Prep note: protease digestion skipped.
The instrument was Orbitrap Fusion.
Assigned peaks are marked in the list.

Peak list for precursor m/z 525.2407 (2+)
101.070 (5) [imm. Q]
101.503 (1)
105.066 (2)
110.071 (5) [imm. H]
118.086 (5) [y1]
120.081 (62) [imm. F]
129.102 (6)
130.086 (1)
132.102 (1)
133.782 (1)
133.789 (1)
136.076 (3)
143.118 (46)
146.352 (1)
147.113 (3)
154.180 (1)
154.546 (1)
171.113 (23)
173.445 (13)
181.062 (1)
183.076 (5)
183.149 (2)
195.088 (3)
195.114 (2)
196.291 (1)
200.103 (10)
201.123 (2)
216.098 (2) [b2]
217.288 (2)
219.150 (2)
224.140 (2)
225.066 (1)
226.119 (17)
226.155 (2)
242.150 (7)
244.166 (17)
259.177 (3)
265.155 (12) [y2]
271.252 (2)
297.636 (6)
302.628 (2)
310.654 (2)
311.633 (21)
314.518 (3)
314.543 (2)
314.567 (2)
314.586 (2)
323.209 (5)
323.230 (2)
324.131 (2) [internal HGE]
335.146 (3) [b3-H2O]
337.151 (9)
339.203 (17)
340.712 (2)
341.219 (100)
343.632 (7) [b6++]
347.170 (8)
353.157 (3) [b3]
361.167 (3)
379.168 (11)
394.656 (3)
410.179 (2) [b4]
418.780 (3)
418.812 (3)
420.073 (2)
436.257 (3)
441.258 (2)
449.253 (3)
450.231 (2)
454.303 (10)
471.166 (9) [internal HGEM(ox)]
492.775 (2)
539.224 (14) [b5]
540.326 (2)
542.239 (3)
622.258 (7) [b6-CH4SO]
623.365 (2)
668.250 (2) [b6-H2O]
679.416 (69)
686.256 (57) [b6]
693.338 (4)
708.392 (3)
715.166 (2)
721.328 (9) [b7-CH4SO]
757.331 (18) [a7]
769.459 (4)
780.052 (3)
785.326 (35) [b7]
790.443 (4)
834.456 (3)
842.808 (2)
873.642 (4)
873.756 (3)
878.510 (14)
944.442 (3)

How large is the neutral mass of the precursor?
(m/z − 1.00728) × 2 = 1048.467 Da.

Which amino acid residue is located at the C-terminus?
Valine (V)

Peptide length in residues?
9 residues in total.

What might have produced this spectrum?
SQHGEM(ox)VFV (99%)